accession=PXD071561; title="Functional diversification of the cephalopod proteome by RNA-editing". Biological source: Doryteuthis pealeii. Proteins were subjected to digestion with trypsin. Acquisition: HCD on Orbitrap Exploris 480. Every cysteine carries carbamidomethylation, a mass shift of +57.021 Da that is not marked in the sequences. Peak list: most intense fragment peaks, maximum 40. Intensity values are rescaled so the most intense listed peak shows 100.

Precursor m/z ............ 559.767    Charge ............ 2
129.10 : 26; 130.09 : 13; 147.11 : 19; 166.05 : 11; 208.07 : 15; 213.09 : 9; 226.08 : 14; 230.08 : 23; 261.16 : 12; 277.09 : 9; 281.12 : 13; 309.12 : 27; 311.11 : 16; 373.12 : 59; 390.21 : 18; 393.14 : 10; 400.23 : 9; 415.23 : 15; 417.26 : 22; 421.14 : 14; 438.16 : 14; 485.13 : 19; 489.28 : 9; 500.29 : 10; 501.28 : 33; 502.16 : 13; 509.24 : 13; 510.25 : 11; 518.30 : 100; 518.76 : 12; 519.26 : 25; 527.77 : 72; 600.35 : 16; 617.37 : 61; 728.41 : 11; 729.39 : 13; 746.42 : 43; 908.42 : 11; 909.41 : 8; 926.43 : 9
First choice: [Gln->pyro-Glu]-QNM[Oxidation]EVTRNK
Estimated probability: 99%
Mods: cyclisation to pyroglutamate on the N-terminus and oxidation on M3
Formula: C44H75N15O17S
Monoisotopic mass: 1117.5186 Da
Share of listed intensity explained: 75%
Bond coverage: 7 of 8
Observed mass: 1117.519 Da
Order taken from the database: Q1-N2
Ion assignments: {"y_1": 147.11, "y_2": 261.16, "y_3": 417.26, "y_4": 518.30, "y_5": 617.37, "y_6": 746.42, "b_2": 226.08, "b_3": 373.12, "b_4": 502.16, "y_1-H2O": 129.10, "y_1-NH3": 130.09, "y_3-NH3": 400.23, "y_4-H2O": 500.29, "y_4-NH3": 501.28, "y_5-NH3": 600.35, "y_6-H2O": 728.41, "y_6-NH3": 729.39, "b_2-H2O": 208.07, "b_3-CH4SO": 309.12, "b_4-CH4SO": 438.16, "b_4-NH3": 485.13, "b_8-CH4SO": 908.42, "precursor-CH4SO^2": 527.77, "internal M[Oxidation]E": 277.09}